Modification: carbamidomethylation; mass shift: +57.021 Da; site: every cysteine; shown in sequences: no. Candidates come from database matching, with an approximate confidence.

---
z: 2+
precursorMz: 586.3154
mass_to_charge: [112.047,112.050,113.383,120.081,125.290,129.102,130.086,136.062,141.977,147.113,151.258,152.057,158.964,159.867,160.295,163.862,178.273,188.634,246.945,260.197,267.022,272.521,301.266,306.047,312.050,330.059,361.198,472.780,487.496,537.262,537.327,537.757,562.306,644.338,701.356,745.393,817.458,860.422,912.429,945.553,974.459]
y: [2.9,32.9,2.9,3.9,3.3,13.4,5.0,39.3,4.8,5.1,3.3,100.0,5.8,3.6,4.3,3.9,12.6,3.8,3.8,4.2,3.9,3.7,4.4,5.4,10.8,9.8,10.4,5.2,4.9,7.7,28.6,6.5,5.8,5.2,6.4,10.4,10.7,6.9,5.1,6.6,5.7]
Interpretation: unknown
Neutral mass: 1170.616 Da

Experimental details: The study's record names Saccharomyces cerevisiae and Homo sapiens. Sample details: extract: phosphopeptides (Fe(III)-IMAC enrichment). For these measurements the instrument was Orbitrap Fusion Lumos.